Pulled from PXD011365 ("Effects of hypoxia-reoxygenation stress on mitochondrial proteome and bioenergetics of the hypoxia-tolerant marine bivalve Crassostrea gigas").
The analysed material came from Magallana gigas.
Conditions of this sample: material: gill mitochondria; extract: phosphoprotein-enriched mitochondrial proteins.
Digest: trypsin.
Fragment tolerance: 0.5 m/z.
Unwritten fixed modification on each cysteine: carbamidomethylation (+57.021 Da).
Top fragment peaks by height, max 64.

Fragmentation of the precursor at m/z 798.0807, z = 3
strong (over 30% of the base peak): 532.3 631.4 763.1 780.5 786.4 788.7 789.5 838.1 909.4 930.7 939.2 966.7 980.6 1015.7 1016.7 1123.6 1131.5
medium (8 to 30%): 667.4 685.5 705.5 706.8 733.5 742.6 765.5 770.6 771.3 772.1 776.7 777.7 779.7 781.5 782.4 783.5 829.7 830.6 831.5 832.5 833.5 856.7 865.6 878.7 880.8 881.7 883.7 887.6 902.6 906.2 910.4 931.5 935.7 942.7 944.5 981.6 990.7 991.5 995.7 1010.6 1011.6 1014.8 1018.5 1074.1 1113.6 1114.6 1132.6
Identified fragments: y6 = 705.5 | y8 +GM(ox) = 909.4 | y9 +A = 980.6 | y12^2+ +PAL = 631.4 | y16^2+ = 838.1 | y19^2+ +GEA = 966.7 | b10 = 1018.5 | b11 +L = 1131.5 | b15^2+ = 742.6 | b21^2+ = 1074.1 | y8 13C = 910.4 | y9 13C = 981.6 | b11 13C = 1132.6
Sequences that fit:
1. FLTVGEASNVLPALAGM(ox)SWADVK (90%)
Calculated mass: 2391.2144 Da; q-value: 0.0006; Protein match: Uncharacterized protein (A0A8W8KZA3); Residues: 301-323; Precursor neutral mass: 2391.220 Da; Order not fixed by the main ion series: F1-V4, G5-A7, S8-V10, P12-L14, G16-M17, S18-D21, V22-K23